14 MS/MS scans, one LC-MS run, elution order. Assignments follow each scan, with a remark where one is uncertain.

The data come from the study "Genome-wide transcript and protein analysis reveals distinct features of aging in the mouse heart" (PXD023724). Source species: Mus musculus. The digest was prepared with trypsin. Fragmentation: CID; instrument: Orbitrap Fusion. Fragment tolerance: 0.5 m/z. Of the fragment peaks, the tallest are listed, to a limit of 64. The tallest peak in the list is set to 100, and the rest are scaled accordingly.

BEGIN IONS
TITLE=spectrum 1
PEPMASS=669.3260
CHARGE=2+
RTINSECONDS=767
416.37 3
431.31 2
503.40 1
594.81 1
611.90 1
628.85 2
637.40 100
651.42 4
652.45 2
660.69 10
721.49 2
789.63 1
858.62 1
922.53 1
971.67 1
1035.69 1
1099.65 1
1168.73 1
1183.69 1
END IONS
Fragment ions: y3 431.31; b2 416.37; b3 503.40; b5 721.49; prec-H2O 2+ 660.69
ID: [+229.1629]-GESAM[+15.9949]WQQR - 90%
Elemental formula: C53[13C]4H89N16[15N]O18S
Cleavages seen: 4 of 8
Species: Mus musculus
Order taken from the database: G1-E2, A4-M5, Q7-R9

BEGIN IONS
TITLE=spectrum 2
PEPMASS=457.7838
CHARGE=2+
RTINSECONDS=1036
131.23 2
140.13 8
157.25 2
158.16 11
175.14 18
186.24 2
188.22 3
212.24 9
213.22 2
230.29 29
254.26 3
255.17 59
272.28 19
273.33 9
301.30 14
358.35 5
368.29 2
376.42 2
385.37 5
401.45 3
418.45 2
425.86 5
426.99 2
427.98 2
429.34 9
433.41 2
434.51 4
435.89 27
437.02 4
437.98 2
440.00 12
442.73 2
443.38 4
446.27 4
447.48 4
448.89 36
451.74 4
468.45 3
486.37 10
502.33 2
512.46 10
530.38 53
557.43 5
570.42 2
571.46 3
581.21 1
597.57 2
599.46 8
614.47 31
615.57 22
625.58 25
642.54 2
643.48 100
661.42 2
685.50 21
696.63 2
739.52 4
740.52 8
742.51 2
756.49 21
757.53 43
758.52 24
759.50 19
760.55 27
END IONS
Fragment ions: y1 175.14; y2 272.28; y3 385.37; y4 486.37; y5 557.43; y6 614.47; b1 301.30; b2 358.35; b3 429.34; b4 530.38; b5 643.48; b6 740.52; y1-H2O 157.25; y1-NH3 158.16; y2-H2O 254.26; y2-NH3 255.17; y4-H2O 468.45; b4-H2O 512.46; a3 401.45; prec-H2O 2+ 448.89
ID: [+229.1629]-AGATIPR - 99%
Elemental formula: C37[13C]4H72N11[15N]O11
Cleavages seen: 6 of 6
Species: Mus musculus
Order taken from the database: none

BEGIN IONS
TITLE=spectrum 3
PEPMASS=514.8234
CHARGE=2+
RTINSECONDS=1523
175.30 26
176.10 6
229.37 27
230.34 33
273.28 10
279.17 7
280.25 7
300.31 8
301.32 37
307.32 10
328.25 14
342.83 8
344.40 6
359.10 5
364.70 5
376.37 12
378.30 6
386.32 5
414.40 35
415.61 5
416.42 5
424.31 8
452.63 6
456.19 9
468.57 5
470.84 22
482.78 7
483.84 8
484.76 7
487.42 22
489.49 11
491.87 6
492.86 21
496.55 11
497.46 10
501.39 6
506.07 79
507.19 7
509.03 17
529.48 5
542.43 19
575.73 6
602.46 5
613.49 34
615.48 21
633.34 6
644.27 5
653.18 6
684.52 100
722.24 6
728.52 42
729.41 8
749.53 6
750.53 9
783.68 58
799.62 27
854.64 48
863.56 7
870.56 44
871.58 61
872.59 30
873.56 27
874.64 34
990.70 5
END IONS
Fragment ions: y1 175.30; y4 416.42; y5 487.42; y6 615.48; y7 728.52; b1 301.32; b2 414.40; b3 542.43; b4 613.49; b5 684.52; b6 783.68; b7 854.64; y3-NH3 328.25; a1 273.28; a2 386.32; prec-H2O 2+ 506.07; y7 iso1 729.41
ID: [+229.1629]-ALQAAVAR - 99%
Elemental formula: C42[13C]4H82N13[15N]O12
Cleavages seen: 7 of 7
Species: Mus musculus
Order taken from the database: none

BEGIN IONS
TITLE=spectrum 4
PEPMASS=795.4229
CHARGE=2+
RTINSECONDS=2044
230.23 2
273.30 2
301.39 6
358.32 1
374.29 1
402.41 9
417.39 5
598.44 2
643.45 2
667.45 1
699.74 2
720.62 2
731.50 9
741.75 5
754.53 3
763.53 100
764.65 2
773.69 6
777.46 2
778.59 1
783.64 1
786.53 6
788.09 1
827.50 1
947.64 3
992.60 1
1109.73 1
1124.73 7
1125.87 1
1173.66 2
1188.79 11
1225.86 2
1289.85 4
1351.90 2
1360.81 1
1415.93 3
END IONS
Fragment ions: y3 417.39; y5 643.45; y10 1188.79; y11 1289.85; b1 301.39; b2 402.41; b4 598.44; b7 947.64; b11 1415.93; a1 273.30; prec-H2O 2+ 786.53
ID: [+229.1629]-ATPVTM[+15.9949]TPEIER - 99%
Elemental formula: C65[13C]4H117N16[15N]O23S
Cleavages seen: 6 of 11
Species: Mus musculus
Order taken from the database: P3-V4, T5-T7, P8-E9, I10-E11

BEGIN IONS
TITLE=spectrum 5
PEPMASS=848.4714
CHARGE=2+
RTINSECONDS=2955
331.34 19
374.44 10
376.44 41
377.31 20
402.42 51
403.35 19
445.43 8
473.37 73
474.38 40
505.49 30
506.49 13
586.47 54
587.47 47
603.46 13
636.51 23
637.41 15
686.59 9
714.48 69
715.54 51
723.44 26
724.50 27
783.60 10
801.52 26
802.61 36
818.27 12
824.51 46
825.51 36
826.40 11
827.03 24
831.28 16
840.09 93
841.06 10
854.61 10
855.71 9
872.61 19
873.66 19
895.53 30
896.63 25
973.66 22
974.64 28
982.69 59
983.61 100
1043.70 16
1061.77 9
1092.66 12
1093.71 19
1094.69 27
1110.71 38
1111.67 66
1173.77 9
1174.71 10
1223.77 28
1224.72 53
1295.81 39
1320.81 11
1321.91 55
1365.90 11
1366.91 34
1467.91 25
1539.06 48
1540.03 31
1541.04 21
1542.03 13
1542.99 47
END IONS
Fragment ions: y1 376.44; y2 505.49; y3 636.51; y4 723.44; y5 824.51; y6 895.53; y7 982.69; y8 1110.71; y9 1223.77; y11 1365.90; b1 331.34; b2 402.42; b3 473.37; b4 586.47; b5 714.48; b6 801.52; b7 872.61; b8 973.66; b11 1320.81; y8-H2O 1092.66; y8-NH3 1093.71; b6-H2O 783.60; b7-H2O 854.61; b9-NH3 1043.70; b10-H2O 1173.77; b10-NH3 1174.71; a2 374.44; a3 445.43; a5 686.59; b2 iso1 403.35; y2 iso1 506.49
ID: [+229.1629]-TAALQSATSMEK[+229.1629] - 99%
Elemental formula: C66[13C]8H128N16[15N]2O24S
Cleavages seen: 11 of 11
Species: Mus musculus
Order taken from the database: none

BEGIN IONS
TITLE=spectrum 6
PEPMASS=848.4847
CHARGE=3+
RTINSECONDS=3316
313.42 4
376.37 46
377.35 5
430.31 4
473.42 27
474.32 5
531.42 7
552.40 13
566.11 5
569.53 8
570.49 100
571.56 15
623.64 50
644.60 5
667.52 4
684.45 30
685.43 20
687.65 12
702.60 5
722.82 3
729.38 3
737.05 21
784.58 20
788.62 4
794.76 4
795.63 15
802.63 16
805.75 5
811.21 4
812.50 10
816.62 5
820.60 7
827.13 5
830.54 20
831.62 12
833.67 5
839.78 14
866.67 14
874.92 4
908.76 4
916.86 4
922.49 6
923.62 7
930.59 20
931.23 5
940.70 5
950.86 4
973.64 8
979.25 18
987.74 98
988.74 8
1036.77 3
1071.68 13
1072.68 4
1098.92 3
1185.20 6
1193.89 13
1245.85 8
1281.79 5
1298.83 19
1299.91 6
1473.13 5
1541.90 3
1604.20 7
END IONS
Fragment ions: y1 376.37; y2 473.42; y3 570.49; y4 684.45; y5 812.50; y6 940.70; y7 1071.68; y9 1298.83; y12 2+ 950.86; b2 430.31; b3 531.42; b4 644.60; b6 2+ 566.11; b7 1245.85; b7 2+ 623.64; b8 2+ 687.65; b9 2+ 737.05; b10 2+ 802.63; b11 2+ 866.67; b12 2+ 930.59; b13 2+ 987.74; y3-H2O 552.40; y4-NH3 667.52; y5-NH3 795.63; y6-NH3 923.62; y9-NH3 1281.79; y1 iso1 377.35; y2 iso1 474.32; y3 iso1 571.56; y7 iso1 1072.68; y9 iso1 1299.91
ID: [+229.1629]-TVTIK[+229.1629]EDQVMQQNPPK[+229.1629] - 99%
Elemental formula: C103[13C]12H194N25[15N]3O33S
Cleavages seen: 13 of 15
Species: Mus musculus
Order taken from the database: T1-V2, K5-E6

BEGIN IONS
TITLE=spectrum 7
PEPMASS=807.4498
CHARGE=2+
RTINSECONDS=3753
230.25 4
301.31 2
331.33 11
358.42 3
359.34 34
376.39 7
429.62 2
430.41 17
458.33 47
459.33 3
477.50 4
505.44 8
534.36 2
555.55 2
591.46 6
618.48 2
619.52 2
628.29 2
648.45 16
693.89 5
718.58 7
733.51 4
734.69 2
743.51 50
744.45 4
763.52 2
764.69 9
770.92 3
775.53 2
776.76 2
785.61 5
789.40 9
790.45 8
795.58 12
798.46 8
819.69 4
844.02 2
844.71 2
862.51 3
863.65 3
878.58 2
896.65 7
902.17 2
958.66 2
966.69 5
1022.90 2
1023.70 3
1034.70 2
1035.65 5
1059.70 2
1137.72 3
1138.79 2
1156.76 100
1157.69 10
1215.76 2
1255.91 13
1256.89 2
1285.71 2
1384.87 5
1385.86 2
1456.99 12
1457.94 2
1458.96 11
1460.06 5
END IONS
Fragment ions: y1 376.39; y2 477.50; y4 591.46; y5 648.45; y6 795.58; y7 896.65; y8 1059.70; y9 1156.76; y10 1255.91; b1 359.34; b2 458.33; b3 555.55; b4 718.58; b5 819.69; b6 966.69; b7 1023.70; b9 1137.72; y1-H2O 358.42; y7-H2O 878.58; a1 331.33; a2 430.41; prec-H2O 2+ 798.46; b2 iso1 459.33; y9 iso1 1157.69; y10 iso1 1256.89
ID: [+229.1629]-EVPYTFGGGTK[+229.1629] - 99%
Elemental formula: C69[13C]8H118N14[15N]2O21
Cleavages seen: 9 of 10
Species: Mus musculus
Order taken from the database: none

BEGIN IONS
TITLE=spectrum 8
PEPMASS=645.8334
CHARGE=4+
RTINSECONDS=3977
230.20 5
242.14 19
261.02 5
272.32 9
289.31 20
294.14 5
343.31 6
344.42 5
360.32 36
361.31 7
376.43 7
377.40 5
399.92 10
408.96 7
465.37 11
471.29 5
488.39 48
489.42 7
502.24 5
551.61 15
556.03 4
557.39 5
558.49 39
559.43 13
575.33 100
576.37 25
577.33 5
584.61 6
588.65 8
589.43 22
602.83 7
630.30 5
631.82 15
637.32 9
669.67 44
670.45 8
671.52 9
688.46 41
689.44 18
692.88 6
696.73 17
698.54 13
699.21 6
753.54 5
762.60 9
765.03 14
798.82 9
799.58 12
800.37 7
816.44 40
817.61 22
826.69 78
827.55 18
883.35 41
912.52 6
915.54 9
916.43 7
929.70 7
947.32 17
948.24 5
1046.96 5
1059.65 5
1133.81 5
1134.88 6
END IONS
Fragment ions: y2 289.31; y3 360.32; y4 488.39; y5 575.33; y6 688.46; y7 816.44; y7 2+ 408.96; y8 929.70; y8 2+ 465.37; b8 2+ 696.73; b10 2+ 826.69; b11 2+ 883.35; b12 2+ 947.32; y2-NH3 272.32; y3-NH3 343.31; y4-NH3 471.29; y5-H2O 557.39; y6-NH3 671.52; y7-NH3 799.58; y3 iso1 361.31; y4 iso1 489.42; y5 iso1 576.37; y6 iso1 689.44; y7 iso1 817.61
ID: [+229.1629]-K[+229.1629]M[+15.9949]EGDLNEMEIQLSQANR - 98%
Elemental formula: C101[13C]8H184N28[15N]2O37S2
Cleavages seen: 8 of 17
Order taken from the database: K1-E8, M9-E10, N17-R18

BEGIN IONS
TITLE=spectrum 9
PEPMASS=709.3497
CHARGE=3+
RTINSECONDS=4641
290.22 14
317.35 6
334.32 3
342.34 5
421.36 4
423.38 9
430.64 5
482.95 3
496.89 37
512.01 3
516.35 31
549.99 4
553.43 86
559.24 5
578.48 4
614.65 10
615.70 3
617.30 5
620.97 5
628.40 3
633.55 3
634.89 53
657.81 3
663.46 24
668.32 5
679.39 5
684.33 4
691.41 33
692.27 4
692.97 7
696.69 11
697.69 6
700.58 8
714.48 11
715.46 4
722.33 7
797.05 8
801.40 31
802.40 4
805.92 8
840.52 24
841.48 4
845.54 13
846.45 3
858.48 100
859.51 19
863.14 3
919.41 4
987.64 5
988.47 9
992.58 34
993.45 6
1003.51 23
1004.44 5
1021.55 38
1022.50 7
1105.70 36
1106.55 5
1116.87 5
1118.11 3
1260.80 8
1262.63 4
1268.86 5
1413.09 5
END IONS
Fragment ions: y2 290.22; y4 516.35; y5 617.30; y6 714.48; y7 801.40; y8 858.48; y9 1021.55; b1 317.35; b4 691.41; b6 845.54; b6 2+ 423.38; b7 992.58; b7 2+ 496.89; b8 1105.70; b8 2+ 553.43; b9 1268.86; b9 2+ 634.89; b13 2+ 805.92; y8-H2O 840.52; y9-H2O 1003.51; b13-H2O 2+ 797.05; b10 2+ or a4 663.46; b4 iso1 692.27; y6 iso1 715.46; y7 iso1 802.40; b6 iso1 846.45; y8 iso1 859.51; b7 iso1 993.45; y9-H2O iso1 1004.44; y9 iso1 1022.50; b8 iso1 1106.55
ID: [+229.1629]-SPYNPGFLYGSPTPEDR - 99%
Elemental formula: C94[13C]4H141N22[15N]O30
Cleavages seen: 11 of 16
Species: Mus musculus
Order taken from the database: P2-N4, P5-G6, P14-E15, D16-R17

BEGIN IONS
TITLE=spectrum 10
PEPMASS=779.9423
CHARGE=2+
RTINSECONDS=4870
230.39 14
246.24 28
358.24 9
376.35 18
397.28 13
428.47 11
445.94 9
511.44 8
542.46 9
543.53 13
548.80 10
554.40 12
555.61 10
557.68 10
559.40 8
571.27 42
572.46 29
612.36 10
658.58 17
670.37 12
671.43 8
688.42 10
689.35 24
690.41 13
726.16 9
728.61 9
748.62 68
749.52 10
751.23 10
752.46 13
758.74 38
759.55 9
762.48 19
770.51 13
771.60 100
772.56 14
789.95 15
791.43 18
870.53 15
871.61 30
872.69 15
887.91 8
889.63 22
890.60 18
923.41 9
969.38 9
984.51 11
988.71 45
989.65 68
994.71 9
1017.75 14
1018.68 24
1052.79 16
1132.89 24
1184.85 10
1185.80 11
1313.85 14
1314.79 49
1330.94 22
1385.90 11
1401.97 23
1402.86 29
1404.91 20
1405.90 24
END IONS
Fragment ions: y2 246.24; y5 571.27; y6 670.37; y8 870.53; y9 1017.75; b2 428.47; b3 542.46; b4 689.35; b6 889.63; b7 988.71; b9 1184.85; b10 1313.85; y3-NH3 358.24; y5-NH3 554.40; y7-NH3 752.46; b6-H2O 871.61; a5 762.48; b4 iso1 690.41; b6-H2O iso1 872.69
ID: [+229.1629]-PTNFTVVPVEAR - 99%
Elemental formula: C68[13C]4H116N17[15N]O20
Cleavages seen: 7 of 11
Species: Mus musculus
Order taken from the database: P1-T2, T5-V6, P8-V9, A11-R12

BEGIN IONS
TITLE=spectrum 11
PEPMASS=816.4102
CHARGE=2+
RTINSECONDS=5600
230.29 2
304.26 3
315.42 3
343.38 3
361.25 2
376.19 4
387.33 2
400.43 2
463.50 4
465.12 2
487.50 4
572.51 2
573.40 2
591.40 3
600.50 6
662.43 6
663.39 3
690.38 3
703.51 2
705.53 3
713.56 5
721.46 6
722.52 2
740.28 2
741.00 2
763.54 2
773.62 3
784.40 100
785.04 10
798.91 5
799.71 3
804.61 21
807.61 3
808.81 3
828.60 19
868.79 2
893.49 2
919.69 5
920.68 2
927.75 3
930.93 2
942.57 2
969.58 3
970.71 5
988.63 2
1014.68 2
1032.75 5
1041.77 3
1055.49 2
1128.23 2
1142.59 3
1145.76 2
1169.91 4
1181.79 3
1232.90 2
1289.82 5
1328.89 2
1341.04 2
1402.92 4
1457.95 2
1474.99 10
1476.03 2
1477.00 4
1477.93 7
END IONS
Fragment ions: y3 387.33; y10 1142.59
ID: [+229.1629]-M[+15.9949]ISGMYMGELVR - 55% / [+229.1629]-MISGMYM[+15.9949]GELVR - 25% / [+229.1629]-MISGM[+15.9949]YMGELVR - 10%
Species: Mus musculus

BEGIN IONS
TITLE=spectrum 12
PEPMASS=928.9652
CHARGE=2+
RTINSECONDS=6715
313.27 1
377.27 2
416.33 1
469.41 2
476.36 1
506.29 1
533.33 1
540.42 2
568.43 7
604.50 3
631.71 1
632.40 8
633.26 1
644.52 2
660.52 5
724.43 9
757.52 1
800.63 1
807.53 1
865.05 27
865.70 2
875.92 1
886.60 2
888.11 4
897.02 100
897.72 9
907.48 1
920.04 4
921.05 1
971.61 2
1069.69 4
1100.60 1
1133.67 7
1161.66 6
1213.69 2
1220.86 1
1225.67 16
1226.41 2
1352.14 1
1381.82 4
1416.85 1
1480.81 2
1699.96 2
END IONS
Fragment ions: y6 724.43; y11 1225.67; y13 1381.82; b1 377.27; b2 476.36; b3 533.33; b4 632.40; b9 1133.67; prec-H2O 2+ 920.04; b4 iso1 633.26
ID: [+229.1629]-M[+15.9949]VGVPAAFDMM[+15.9949]LTGR - 45% / [+229.1629]-M[+15.9949]VGVPAAFDM[+15.9949]MLTGR - 40%
Species: Mus musculus

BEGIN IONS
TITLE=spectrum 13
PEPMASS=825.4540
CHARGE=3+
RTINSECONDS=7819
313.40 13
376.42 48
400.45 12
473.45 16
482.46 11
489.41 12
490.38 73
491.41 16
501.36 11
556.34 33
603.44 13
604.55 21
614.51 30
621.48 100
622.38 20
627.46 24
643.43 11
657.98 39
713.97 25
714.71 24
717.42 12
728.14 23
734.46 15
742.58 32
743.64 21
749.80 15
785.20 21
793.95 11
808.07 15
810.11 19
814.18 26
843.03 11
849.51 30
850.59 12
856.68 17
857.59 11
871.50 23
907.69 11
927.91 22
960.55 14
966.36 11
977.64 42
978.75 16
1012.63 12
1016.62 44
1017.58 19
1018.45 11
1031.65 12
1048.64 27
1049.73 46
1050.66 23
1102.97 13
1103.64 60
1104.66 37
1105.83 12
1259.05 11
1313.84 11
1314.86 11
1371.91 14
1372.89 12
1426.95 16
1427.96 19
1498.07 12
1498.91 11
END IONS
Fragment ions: y1 376.42; y2 490.38; y3 621.48; y4 734.46; y5 849.51; y6 977.64; y6 2+ 489.41; y7 1048.64; y10 1371.91; y12 2+ 810.11; b3 501.36; b4 614.51; b5 742.58; b7 856.68; b8 1016.62; b9 1103.64; b11 1313.84; b12 1426.95; b12 2+ 713.97; b13 2+ 749.80; b16 2+ 927.91; y3-H2O 603.44; y6-NH3 960.55; y7-NH3 1031.65; a3 473.45; y2 iso1 491.41; y3 iso1 622.38; y5 iso1 850.59; b7 iso1 857.59; y6 iso1 978.75; b8 iso1 1017.58; b9 iso1 1104.66; y10 iso1 1372.89
ID: [+229.1629]-VTALQGGC[+57.0215]SPLLAQDIMNK[+229.1629] - 99%
Elemental formula: C101[13C]8H186N26[15N]2O32S2
Cleavages seen: 14 of 18
Species: Mus musculus
Order taken from the database: V1-A3, P10-L11

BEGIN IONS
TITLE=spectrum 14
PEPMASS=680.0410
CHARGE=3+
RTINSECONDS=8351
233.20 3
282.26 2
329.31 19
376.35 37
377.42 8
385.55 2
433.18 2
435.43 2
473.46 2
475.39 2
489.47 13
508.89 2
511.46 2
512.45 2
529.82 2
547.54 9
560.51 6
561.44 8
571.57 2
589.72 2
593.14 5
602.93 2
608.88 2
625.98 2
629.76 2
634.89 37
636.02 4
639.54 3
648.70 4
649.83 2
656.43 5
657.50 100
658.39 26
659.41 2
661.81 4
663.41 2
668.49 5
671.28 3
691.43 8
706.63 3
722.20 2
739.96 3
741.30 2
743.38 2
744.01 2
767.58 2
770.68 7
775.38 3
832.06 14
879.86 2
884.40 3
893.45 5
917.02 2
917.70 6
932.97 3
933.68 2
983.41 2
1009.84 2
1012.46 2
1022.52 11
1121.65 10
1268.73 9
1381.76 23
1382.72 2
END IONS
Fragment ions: y1 376.35; y2 489.47; y3 560.51; y4 657.50; y4 2+ 329.31; y5 770.68; y6 917.70; y7 2+ 508.89; b3 547.54; b6 893.45; b7 1022.52; b8 1121.65; b8 2+ 561.44; b9 1268.73; b9 2+ 634.89; b10 1381.76; b10 2+ 691.43; b11 2+ 739.96; y4-H2O 639.54; y4 iso1 658.39; b10 iso1 1382.72
ID: [+229.1629]-FGLEGC[+57.0215]EVM[+15.9949]IPALK[+229.1629] - 99%
Elemental formula: C86[13C]8H154N18[15N]2O25S2
Cleavages seen: 9 of 13
Species: Mus musculus
Order taken from the database: F1-L3, E4-C6